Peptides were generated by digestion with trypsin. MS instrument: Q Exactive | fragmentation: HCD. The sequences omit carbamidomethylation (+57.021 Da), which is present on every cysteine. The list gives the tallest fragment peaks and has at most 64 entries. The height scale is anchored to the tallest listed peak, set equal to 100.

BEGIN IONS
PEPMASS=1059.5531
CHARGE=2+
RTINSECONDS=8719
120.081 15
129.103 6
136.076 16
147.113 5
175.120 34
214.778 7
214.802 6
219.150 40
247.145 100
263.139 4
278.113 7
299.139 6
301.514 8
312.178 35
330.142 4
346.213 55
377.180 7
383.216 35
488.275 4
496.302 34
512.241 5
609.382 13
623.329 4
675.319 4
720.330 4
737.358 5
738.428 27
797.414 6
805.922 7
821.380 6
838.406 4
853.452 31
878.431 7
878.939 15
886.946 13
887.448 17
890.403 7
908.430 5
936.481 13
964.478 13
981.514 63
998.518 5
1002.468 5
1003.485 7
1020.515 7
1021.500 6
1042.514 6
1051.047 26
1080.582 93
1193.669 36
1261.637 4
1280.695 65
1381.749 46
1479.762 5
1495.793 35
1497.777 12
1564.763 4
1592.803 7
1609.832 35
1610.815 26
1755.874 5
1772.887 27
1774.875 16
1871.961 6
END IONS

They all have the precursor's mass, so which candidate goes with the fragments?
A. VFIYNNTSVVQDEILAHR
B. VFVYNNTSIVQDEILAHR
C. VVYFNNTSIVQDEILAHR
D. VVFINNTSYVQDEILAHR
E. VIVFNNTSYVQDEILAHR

Pick B, VFVYNNTSIVQDEILAHR. b and y ions that find a matching peak: 12 for A, 23 for B, 18 for C, 12 for D and 9 for E.

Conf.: near certain, 99%
Assignments: 175.120 [y(1)] | 312.178 [y(2)] | 383.216 [y(3)] | 496.302 [y(4)] | 609.382 [y(5)] | 738.428 [y(6)] | 853.452 [y(7)] | 981.514 [y(8)] | 1080.582 [y(9)] | 1193.669 [y(10)] | 1280.695 [y(11)] | 1381.749 [y(12)] | 1495.793 [y(13)] | 1609.832 [y(14)] | 1772.887 [y(15)] | 886.946 [y(15) 2+] | 1871.961 [y(16)] | 936.481 [y(16) 2+] | 247.145 [b(2)] | 346.213 [b(3)] | 623.329 [b(5)] | 737.358 [b(6)] | 838.406 [b(7)] | 964.478 [y(8)-NH3] | 1592.803 [y(14)-NH3] | 1755.874 [y(15)-NH3] | 878.431 [y(15)-NH3 2+] | 720.330 [b(6)-NH3] | 821.380 [b(7)-NH3] | 908.430 [b(8)-NH3] | 1020.515 [b(9)-H2O] | 1021.500 [b(9)-NH3] | 219.150 [a(2)] | 1051.047 [precursor-NH3 2+] | 263.139 [int VY] | 278.113 [int YN] | 330.142 [int NNT] | 377.180 [int VYN] | 120.081 [F immonium] | 136.076 [Y immonium] | 878.939 [y(15)-NH3 2+ M+1] | 887.448 [y(15) 2+ M+1]